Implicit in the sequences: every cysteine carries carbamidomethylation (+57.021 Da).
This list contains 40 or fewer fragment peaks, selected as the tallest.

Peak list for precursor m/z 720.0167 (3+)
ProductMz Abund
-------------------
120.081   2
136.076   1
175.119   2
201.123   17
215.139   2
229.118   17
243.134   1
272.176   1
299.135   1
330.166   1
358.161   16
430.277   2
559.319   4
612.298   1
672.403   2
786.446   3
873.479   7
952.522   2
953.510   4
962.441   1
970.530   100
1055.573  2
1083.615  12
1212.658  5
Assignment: EQPQMAEVVAIGADITNDEK - low
Measured neutral mass: 2157.028 Da
Fragment assignments: 962.441 (y9)

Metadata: The protease used was trypsin. The instrument in this experiment was Orbitrap Exploris 480.